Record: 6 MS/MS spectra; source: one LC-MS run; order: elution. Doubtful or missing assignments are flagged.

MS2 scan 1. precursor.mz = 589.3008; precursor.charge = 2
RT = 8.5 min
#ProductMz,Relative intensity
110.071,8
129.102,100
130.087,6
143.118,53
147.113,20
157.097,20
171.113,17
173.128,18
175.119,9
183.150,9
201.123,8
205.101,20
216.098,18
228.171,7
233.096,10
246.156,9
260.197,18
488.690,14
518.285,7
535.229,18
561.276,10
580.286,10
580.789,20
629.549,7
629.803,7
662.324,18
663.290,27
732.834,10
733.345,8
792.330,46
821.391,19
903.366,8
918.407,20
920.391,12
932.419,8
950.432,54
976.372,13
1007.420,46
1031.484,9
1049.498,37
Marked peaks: 147.113 (y1), 260.197 (y2), 518.285 (y4), 821.391 (y7), 950.432 (y8), 1049.498 (y9), 228.171 (b2), 918.407 (b8), 1031.484 (b9), 129.102 (y1-H2O), 130.087 (y1-NH3), 932.419 (y8-H2O), 580.789 (p-NH3^2)
Suggested sequence: KVETSDEEIK
Assignment confidence: almost certain
Elemental formula: C49H84N12O21

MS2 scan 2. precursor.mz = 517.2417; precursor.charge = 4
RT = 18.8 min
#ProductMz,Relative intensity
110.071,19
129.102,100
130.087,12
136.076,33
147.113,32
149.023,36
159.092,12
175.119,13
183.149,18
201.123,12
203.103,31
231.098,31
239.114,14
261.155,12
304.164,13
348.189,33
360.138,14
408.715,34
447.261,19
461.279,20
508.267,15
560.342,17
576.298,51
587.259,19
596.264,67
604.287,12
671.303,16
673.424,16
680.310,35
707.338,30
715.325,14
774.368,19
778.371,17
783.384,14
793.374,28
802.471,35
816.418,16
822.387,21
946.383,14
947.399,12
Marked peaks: 147.113 (y1), 261.155 (y2), 348.189 (y3), 576.298 (y5), 707.338 (y6), 778.371 (y7), 239.114 (b2), 604.287 (b5), 596.264 (b11^2), 680.310 (b13^2), 129.102 (y1-H2O), 130.087 (y1-NH3), 587.259 (b11-H2O^2), 671.303 (b13-H2O^2), 110.071 (imm. H)
Suggested sequence: HTHIDKPDCSGPAMDISNK
Assignment confidence: almost certain
Elemental formula: C85H136N26O30S2

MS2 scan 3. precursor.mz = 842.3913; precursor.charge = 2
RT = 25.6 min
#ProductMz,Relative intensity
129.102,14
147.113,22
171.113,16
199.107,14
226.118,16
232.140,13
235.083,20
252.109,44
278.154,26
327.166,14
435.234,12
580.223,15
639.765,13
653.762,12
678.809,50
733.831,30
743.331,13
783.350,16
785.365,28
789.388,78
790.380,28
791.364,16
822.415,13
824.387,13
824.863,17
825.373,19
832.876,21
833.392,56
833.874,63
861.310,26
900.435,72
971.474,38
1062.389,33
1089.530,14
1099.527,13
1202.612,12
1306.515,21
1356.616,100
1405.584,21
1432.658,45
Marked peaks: 435.234 (y3), 789.388 (y6), 1089.530 (y9), 1202.612 (y10), 1432.658 (y12), 785.365 (y13^2), 252.109 (b2), 235.083 (b2-NH3), 833.392 (p-H2O^2), 833.874 (p-NH3^2)
Suggested sequence: NHN(+0.98)DLNSVPQEPYR
Assignment confidence: highly likely
Elemental formula: C71H106N22O26

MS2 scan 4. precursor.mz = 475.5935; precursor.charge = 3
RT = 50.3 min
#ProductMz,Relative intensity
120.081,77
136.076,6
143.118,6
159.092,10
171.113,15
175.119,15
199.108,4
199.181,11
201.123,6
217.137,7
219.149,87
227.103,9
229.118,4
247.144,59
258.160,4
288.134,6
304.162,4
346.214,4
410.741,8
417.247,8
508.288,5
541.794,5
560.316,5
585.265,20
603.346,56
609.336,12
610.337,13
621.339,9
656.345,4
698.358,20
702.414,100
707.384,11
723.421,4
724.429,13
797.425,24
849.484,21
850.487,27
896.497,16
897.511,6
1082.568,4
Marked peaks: 175.119 (y1), 304.162 (y2), 585.265 (y5), 698.358 (y6), 797.425 (y7), 896.497 (y8), 1082.568 (y9), 541.794 (y9^2), 656.345 (y12^2), 171.113 (b2), 897.511 (b9), 610.337 (b6-H2O), 143.118 (a2), 159.092 (imm. W)
Suggested sequence: LGATWVVLGHSER
Assignment confidence: almost certain
Elemental formula: C64H101N19O18

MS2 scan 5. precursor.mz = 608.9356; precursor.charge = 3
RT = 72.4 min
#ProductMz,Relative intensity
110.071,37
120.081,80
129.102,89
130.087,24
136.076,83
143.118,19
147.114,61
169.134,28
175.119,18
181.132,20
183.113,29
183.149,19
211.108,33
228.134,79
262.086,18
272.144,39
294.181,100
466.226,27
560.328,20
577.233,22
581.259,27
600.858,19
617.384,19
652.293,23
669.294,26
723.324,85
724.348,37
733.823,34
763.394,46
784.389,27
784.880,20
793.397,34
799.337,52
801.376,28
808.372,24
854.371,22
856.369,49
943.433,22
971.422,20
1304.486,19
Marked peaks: none
Suggested sequence: unidentified

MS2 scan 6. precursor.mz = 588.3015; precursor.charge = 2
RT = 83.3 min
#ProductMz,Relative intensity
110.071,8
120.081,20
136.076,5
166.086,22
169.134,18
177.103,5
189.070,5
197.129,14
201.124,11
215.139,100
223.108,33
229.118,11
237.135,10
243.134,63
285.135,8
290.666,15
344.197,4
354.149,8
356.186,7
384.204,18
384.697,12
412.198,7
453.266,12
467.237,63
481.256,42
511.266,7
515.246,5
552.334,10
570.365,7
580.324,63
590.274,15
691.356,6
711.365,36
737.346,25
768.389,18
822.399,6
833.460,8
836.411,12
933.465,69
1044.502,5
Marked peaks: 166.086 (y1), 223.108 (y2), 354.149 (y3), 590.274 (y5), 737.346 (y6), 836.411 (y7), 933.465 (y8), 467.237 (y8^2), 243.134 (b2), 1044.502 (y9-H2O), 215.139 (a2), 169.134 (PV-CO internal), 189.070 (MG internal), 197.129 (PV internal), 237.135 (HV internal), 285.135 (FH internal), 344.197 (PVF internal), 384.204 (VFH internal), 481.256 (PVFH internal), 515.246 (FHVM internal), 580.324 (PVFHV internal), 711.365 (PVFHVM internal), 110.071 (imm. H), 120.081 (imm. F)
Suggested sequence: IEPVFHVMGF
Assignment confidence: almost certain
Elemental formula: C57H82N12O13S

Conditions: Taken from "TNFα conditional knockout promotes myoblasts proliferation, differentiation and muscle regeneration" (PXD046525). Derived from Mus musculus. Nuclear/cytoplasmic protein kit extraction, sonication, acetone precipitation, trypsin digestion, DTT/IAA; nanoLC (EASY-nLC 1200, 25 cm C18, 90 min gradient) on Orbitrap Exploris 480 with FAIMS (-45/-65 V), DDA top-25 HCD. Protease: trypsin. Which instrument and fragmentation? Orbitrap Exploris 480 and HCD.